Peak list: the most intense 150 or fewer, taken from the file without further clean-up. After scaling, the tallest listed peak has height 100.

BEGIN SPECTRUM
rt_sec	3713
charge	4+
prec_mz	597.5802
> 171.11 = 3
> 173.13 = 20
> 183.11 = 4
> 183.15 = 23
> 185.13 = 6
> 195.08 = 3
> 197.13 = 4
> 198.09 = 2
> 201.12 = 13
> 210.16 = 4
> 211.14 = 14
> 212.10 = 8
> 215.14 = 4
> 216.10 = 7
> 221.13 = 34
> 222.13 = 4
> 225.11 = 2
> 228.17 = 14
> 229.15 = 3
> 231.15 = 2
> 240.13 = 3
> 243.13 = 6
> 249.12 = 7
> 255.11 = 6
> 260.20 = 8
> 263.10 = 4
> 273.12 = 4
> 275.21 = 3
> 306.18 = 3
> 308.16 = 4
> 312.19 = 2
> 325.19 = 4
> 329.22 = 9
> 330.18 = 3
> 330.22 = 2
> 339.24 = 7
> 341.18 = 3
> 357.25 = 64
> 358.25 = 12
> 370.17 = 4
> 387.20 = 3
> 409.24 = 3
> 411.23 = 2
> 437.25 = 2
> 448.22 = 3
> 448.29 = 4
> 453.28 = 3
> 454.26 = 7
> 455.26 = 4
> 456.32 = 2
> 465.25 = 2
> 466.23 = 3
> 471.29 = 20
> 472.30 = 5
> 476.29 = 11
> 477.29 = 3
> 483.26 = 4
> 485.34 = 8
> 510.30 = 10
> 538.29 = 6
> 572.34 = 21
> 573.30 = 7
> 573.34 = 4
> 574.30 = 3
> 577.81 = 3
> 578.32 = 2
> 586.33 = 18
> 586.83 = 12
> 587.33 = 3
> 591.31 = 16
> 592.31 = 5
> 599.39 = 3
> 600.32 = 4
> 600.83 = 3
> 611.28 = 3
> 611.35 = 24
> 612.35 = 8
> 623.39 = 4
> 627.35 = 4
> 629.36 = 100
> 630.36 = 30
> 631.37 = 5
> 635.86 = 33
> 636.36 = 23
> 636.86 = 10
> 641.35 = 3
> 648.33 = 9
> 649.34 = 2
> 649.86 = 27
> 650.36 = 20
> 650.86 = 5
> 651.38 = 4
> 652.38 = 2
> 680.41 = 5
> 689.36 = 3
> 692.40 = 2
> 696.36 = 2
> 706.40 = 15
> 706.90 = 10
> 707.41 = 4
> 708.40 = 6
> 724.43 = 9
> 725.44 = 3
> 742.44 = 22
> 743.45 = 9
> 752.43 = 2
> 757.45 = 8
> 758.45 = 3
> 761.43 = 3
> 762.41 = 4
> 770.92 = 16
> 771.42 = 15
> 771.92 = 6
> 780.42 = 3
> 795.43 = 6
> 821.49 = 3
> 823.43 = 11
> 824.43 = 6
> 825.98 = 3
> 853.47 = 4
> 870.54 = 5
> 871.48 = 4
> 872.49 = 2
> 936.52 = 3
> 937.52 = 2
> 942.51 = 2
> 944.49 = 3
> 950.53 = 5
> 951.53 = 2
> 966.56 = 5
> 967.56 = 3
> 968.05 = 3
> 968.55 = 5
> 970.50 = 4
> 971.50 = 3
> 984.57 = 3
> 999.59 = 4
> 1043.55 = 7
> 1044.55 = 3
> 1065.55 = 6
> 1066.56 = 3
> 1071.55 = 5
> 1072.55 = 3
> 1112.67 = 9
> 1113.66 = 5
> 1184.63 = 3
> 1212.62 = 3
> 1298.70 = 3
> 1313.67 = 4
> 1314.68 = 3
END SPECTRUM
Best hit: unknown

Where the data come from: Sample: Homo sapiens. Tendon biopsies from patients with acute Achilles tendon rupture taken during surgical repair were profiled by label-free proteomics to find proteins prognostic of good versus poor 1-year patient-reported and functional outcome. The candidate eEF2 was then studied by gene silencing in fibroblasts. Conditions of this sample: material: Achilles tendon biopsy; clinical group: acute Achilles tendon rupture; method: C18 nanoLC, Q Exactive HF, data-dependent HCD. The proteins had been digested by trypsin. How were the ions fragmented? By HCD.